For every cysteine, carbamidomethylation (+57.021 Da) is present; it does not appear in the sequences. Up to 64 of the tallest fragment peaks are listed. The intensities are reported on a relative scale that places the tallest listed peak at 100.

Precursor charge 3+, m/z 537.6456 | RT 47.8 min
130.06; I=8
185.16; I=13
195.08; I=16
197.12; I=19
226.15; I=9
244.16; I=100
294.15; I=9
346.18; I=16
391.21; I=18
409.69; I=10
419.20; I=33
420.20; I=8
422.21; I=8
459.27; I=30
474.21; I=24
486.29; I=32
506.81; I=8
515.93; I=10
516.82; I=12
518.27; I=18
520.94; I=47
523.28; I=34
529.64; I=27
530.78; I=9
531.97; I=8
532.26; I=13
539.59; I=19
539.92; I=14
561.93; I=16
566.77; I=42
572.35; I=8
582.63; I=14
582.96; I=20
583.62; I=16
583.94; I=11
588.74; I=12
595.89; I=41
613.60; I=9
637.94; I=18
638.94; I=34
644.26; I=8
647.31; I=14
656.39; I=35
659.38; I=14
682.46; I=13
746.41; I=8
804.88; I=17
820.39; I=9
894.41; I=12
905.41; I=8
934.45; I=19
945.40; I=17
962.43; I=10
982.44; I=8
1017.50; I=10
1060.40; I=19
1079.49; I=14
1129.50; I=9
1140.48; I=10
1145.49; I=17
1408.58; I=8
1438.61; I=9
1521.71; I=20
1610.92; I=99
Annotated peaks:
- y3, 346.18
- y4, 459.27
- prec-NH3 3+, 531.97
- y5, 572.35
- y6, 659.38
- prec, 1610.92
Likeliest peptide: KEIKPENLSLLNGR
Est. probability: 90%
Runners-up: none close
PTMs: none
Molecular formula: C70H123N21O22
Precursor error: -0.1 ppm
Bond coverage: 4 of 13
Protein: Small ribosomal subunit protein eS6 (rps6e, A0A1N5W8Y7)
Position in protein: 21-34
Species: Cuniculiplasma divulgatum
Observed mass: 1609.915 Da
Order not shown by the fragments: K1-L8, N12-R14

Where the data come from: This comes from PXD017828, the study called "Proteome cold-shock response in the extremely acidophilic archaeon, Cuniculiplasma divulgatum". Sample from Cuniculiplasma divulgatum. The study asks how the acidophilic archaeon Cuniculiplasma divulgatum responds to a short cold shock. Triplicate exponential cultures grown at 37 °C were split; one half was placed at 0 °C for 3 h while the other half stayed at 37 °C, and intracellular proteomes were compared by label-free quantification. Sample conditions: strain: S5 (JCM 30642T); material: cells; medium: modified DSMZ medium 88. Enzyme used for proteolysis: trypsin.